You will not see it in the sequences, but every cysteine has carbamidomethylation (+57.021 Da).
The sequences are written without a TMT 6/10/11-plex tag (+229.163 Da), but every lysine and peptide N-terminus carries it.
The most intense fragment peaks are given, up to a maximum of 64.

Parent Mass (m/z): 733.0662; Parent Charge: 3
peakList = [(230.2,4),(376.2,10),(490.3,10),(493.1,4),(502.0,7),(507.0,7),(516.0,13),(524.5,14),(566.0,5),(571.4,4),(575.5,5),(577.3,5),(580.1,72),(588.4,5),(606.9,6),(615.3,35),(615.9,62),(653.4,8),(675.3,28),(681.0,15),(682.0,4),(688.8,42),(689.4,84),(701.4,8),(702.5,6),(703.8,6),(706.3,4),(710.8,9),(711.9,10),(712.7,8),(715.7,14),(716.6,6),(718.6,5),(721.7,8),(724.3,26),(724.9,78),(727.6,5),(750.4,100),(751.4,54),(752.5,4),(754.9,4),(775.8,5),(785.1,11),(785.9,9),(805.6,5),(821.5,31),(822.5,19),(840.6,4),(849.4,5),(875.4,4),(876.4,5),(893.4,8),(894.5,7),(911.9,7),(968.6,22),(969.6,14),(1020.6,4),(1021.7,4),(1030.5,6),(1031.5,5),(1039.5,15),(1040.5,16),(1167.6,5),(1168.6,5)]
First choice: TASVFGTHQAFAPYNK
Estimated confidence: almost certain, 99%
Lower-ranked matches: none close
Modified residues: only the fixed ones
Error: +1.6 ppm
Share of listed intensity explained: 50%
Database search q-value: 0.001
Protein's organism: Homo sapiens
Neutral mass: 2196.177 Da
Residues whose order the peaks leave open: T1-V4, F5-T7
Peaks accounted for: 750.4 y4; 580.1 b9++; 751.4 y4 iso1; 688.8 b11++; 615.3 b10++; 821.5 y5; 724.3 b12++; 968.6 y6; 822.5 y5 iso1; 1039.5 y7; 715.7 b12-H2O++ or b12-NH3++; 969.6 y6 iso1; 516.0 b8++; 376.2 y1; 490.3 y2; 653.4 y3; 893.4 b7; 1030.5 b8; 1167.6 y8; 588.4 b4; 875.4 b7-H2O

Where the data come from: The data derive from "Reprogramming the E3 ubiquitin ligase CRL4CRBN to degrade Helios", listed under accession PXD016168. The sample material stems from Homo sapiens. Experimental condition: run type: fraction series; strain: Jurkat; material: cells; health: T-cell acute lymphoblastic leukemia cell line; time: 4 hours; tmt channels: vehicle (DMSO) x3, ALV1 1 µM, ALV2 1 µM; fraction: 5. The protease here was trypsin. The measurements used Orbitrap Fusion Lumos as the mass spectrometer and CID for fragmentation. Fragments were measured at unit resolution, so match them within 0.5 m/z.